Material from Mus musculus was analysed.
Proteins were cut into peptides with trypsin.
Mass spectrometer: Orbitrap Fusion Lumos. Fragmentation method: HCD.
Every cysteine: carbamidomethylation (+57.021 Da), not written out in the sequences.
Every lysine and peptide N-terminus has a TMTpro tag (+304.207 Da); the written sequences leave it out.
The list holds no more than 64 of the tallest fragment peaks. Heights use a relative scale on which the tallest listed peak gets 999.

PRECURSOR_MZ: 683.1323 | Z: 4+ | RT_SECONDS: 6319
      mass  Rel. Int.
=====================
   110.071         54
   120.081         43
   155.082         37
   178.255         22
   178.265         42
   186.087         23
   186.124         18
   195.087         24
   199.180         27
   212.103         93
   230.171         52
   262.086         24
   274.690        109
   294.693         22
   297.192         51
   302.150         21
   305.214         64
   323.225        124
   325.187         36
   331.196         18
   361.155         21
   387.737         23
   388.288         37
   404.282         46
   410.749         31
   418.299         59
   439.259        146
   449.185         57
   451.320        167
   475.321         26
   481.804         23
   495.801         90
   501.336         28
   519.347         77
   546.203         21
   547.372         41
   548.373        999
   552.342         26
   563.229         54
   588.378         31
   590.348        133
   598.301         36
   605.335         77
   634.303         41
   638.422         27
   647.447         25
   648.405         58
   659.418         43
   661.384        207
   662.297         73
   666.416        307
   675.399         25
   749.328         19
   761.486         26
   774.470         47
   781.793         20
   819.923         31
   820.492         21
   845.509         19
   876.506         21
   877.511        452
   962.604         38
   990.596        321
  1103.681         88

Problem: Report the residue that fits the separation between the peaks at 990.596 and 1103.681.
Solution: Measured gap 113.085 versus residue mass 113.084: a match to leucine or isoleucine (L/I).

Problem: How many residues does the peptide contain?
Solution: Residues: 20.

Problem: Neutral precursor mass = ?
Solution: (m/z − 1.00728) × 4 = 2728.500 Da.

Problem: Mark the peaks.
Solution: 120.08 = immonium F | 155.08 = internal-PG | 212.10 = internal-PGG | 262.09 = internal-M[+15.9949]N | 274.69 = y2^2 | 302.15 = internal-FPG | 305.21 = cleaved tag | 325.19 = internal-PGGL | 361.16 = internal-M[+15.9949]NV | 418.30 = b1 | 449.19 = internal-PGFM[+15.9949] | 451.32 = y1 | 501.34 = b2-H2O | 519.35 = b2 | 548.37 = y2 | 563.23 = internal-PGFM[+15.9949]N | 605.34 = y8^2 | 638.42 = a3 | 647.45 = y3 | 648.41 = b3-H2O | 662.30 = internal-PGFM[+15.9949]NV | 666.42 = b3 | 761.49 = y4 | 820.49 = b5 | 877.51 = b6 | 962.60 = a7 | 990.60 = b7 | 1103.68 = b8

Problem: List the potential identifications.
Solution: LTFPGGLLIGCSPGFM[+15.9949]NVPK 99%

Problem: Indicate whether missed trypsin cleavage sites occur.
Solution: No.

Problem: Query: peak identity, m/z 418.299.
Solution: m/z 418.299 = b1; the first residue (L), charge 1+.

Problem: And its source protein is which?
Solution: Electron transfer flavoprotein-ubiquinone oxidoreductase, mitochondrial (Etfdh, Q921G7), residues 376 to 395.